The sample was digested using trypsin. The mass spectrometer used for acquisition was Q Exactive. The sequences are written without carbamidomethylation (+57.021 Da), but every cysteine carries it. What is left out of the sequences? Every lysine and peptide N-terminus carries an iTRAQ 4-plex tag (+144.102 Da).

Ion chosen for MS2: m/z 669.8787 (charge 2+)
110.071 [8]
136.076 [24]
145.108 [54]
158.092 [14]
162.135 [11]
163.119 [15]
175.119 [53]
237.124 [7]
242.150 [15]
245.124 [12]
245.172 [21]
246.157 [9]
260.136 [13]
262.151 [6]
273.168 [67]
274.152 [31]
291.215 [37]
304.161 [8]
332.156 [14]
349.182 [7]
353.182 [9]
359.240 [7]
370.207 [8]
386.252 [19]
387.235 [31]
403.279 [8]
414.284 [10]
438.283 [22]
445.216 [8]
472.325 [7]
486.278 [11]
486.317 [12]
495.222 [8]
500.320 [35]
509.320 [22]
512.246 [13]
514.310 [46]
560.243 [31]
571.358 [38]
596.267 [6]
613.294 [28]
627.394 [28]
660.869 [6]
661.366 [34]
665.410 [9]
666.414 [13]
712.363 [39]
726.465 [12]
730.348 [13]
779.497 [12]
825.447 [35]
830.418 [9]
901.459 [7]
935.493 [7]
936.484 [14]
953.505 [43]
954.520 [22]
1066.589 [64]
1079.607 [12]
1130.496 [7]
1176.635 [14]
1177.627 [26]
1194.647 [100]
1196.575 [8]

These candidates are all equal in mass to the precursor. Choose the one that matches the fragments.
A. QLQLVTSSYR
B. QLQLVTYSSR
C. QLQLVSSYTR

Answer: B
b and y ion matches: 12 for A, 14 for B and 11 for C.

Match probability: 0.99
Fragment matches:
136.076: Imm-Y
145.108: intact tag
158.092: y1-NH3
175.119: y1
242.150: int(LQ)
245.124: y2-NH3
245.172: a1
262.151: y2
273.168: b1
332.156: y3-NH3
349.182: y3
386.252: b2
486.317: a3
495.222: y4-NH3
512.246: y4
514.310: b3
596.267: y5-NH3
613.294: y5
627.394: b4
660.869: precursor-H2O++
661.366: precursor-NH3++
712.363: y6
726.465: b5
825.447: y7
935.493: y8-H2O
936.484: y8-NH3
953.505: y8
1066.589: y9